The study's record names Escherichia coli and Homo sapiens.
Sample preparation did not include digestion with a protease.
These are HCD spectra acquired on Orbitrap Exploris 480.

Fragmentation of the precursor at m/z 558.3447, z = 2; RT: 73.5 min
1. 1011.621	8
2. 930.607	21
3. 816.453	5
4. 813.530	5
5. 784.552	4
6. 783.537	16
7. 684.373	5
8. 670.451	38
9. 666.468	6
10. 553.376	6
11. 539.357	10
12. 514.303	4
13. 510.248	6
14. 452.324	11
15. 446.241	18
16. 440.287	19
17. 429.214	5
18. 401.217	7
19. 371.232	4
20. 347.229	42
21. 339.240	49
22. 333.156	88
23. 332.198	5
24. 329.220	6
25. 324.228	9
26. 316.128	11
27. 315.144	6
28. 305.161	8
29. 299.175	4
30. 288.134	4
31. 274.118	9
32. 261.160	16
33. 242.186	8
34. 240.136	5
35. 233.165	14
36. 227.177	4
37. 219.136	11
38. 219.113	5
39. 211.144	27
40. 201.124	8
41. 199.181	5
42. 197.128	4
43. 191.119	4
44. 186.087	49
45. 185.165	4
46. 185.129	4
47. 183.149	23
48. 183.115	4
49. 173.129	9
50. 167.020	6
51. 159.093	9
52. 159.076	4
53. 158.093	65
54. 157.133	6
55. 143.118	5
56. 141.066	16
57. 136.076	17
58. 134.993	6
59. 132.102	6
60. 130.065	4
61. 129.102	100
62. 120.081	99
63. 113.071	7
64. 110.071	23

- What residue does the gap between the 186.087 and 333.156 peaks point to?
  The step is 147.069; phenylalanine (F) has residue mass 147.068 and matches it.

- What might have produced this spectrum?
  NAFLLPIKTV (99%)

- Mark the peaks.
  - imm. F, 120.081
- a2+, 158.093
- int(LP-CO), 183.149
- b2+, 186.087
- int(AF-CO), 191.119
- int(LL-CO), 199.181
- y2-H2O+, 201.124
- int(LP), 211.144
- int(AF), 219.113
- y2+, 219.136
- int(LL), 227.177
- int(FL-CO), 233.165
- int(IK), 242.186
- int(FL), 261.160
- a3+, 305.161
- b3-H2O+, 315.144
- b3-NH3+, 316.128
- int(LLP), 324.228
- y3-H2O+, 329.220
- int(AFL), 332.198
- b3+, 333.156
- int(PIK), 339.240
- y3+, 347.229
- b4-NH3+, 429.214
- int(PIKT), 440.287
- b4+, 446.241
- int(LPIK), 452.324
- y5-H2O+, 539.357
- y6+, 670.451
- y7+, 783.537
- y8+, 930.607

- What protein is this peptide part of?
  GMP synthase [glutamine-hydrolyzing] (GMPS, P49915, Homo sapiens), residues 508 to 517.